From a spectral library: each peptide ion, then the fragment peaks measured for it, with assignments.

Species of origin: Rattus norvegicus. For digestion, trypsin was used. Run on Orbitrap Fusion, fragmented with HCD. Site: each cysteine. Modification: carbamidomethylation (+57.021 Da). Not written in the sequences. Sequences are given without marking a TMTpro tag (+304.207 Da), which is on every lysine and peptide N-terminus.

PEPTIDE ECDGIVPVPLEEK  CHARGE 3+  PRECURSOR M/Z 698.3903
120.081 9
136.076 10
143.118 3
169.134 32 int VP-CO
175.119 8
183.113 2
183.150 58 int PL-CO
197.129 17 int VP
211.144 26 int PL
213.087 3
215.139 5 int LE-CO
225.043 5
226.709 3
227.103 3
230.171 15
232.177 4
233.181 7
239.096 6
241.082 3 int EE-H2O
243.134 3 int LE
259.093 3 int EE
294.181 3 int PVP
299.062 4
305.215 18 tag ion
309.657 3
340.187 11 int PLE
355.161 3
388.288 8
404.283 3
406.263 4 a1
417.211 4
418.299 3
434.258 24 b1
450.319 2
451.321 52 y1
460.275 15 y5++
469.230 4 int PLEE
550.390 4
562.354 5 y2-H2O
580.364 31 y2
594.289 5 b2
611.315 3
622.319 3
636.317 5
652.329 17
670.396 4
686.420 4
691.396 9 y3-H2O
709.316 28 b3
709.406 45 y3
738.343 2 a4
765.334 3
766.337 100 b4
801.480 2
809.436 4
822.490 17 y4
851.426 43 a5
861.411 3 b5-H2O
878.419 3
879.421 75 b5
919.544 37 y5
950.496 4 a6
978.490 31 b6
1115.665 4 y7
Posterior probability: 0.99